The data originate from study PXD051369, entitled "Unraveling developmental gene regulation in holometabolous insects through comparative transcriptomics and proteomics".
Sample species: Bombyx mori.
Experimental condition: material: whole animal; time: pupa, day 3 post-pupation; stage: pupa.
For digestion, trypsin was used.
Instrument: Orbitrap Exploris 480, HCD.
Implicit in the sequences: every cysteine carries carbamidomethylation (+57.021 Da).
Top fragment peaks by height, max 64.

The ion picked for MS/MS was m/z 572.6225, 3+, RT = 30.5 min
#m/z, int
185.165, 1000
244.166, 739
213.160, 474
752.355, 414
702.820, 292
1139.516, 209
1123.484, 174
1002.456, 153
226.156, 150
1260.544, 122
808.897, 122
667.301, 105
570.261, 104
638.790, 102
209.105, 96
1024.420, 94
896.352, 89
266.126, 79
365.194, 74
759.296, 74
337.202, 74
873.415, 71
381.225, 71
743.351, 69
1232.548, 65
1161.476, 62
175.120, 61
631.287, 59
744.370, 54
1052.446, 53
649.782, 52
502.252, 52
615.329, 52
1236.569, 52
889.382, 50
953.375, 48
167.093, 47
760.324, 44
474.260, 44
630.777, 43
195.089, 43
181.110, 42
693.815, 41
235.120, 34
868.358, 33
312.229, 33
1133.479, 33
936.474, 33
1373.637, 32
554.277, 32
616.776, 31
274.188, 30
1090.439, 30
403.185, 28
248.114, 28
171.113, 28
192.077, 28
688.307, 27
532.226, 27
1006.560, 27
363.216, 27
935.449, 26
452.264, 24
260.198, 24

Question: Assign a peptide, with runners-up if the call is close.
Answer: VLVAGHHEEEYAHPK (0.99)

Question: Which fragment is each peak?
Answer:
- int. GH-CO, 167.09
- int. VA, 171.11
- int. AH-CO, 181.11
- a2+, 185.17
- int. GH, 195.09
- int. AH, 209.11
- b2+, 213.16
- y2-H2O+, 226.16
- int. HP, 235.12
- y2+, 244.17
- int. AGH, 266.13
- b3+, 312.23
- y3-H2O+, 363.22
- int. VAGH, 365.19
- y3+, 381.23
- int. AGHH, 403.19
- y4+, 452.26
- y9++, 570.26
- y5+, 615.33
- y10++, 638.79
- y11++, 667.30
- y12-H2O++, 693.82
- y12++, 702.82
- y13-H2O++, 743.35
- y6+, 744.37
- y13++, 752.36
- y14++, 808.90
- y7+, 873.42
- y8+, 1002.46
- y9+, 1139.52